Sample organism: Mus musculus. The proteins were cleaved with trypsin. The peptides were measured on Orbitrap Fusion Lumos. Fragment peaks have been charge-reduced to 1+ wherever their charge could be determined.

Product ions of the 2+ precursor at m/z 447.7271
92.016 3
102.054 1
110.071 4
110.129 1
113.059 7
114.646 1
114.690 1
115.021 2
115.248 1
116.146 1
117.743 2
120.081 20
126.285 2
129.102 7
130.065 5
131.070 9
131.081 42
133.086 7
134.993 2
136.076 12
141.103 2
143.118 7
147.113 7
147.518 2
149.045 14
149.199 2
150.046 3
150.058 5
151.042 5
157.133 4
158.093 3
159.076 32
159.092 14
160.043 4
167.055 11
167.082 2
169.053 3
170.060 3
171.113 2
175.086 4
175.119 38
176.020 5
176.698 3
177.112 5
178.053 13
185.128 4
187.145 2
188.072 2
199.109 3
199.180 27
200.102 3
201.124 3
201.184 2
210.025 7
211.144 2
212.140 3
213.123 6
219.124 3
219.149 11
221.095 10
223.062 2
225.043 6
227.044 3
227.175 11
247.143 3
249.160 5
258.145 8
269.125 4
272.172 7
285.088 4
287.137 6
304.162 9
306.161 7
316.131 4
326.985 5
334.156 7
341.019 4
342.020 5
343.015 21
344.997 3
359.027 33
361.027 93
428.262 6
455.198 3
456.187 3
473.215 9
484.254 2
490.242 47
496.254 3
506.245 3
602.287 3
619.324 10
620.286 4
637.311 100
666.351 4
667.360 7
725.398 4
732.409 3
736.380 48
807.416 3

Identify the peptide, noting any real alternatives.
SAVFWER
Probability correct: 0.99

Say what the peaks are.
102.054 imm. E | 120.081 imm. F | 131.081 a2 | 143.118 int AV-CO | 158.093 y1-NH3 | 159.076 b2 | 159.092 imm. W | 171.113 int AV | 175.119 y1 | 219.149 int VF-CO | 247.143 int VF | 258.145 b3 | 287.137 y2-NH3 | 304.162 y2 | 306.161 int FW-CO | 316.131 int WE | 334.156 int FW | 473.215 y3-NH3 | 490.242 y3 | 620.286 y4-NH3 | 637.311 y4 | 736.380 y5 | 807.416 y6

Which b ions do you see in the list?
b2 and b3.